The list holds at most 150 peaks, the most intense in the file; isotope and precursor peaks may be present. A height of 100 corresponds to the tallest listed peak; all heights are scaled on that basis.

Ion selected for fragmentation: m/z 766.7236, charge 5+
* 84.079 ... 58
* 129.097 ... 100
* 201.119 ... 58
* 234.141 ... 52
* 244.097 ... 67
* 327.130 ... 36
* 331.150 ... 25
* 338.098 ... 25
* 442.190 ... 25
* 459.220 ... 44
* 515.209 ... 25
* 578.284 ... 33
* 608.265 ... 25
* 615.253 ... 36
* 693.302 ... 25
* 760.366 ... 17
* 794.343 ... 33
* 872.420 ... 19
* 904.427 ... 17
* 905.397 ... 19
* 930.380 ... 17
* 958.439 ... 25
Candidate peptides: {"DIKDDSSKPSGEEDQKSDENEDENTDQTDTQDSK": "30%", "DLKDDSSKPSGEEDQKSDENEDENTDQTDTQDSK": "30%", "other": "40%"}
Assignments for the first candidate: 84.079 (imm. K-NH3) | 234.141 (y2) | 459.220 (y4-H2O) | 578.284 (y5) | 794.343 (y7) | 693.302 (y6) | 905.397 (y8-NH3)

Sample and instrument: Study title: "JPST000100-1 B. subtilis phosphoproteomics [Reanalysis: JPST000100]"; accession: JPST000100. The sample comes from Bacillus subtilis. Conditions of this sample: extract: phosphopeptide enrichment. The digestion used trypsin. Instrument for these spectra: TripleTOF 5600.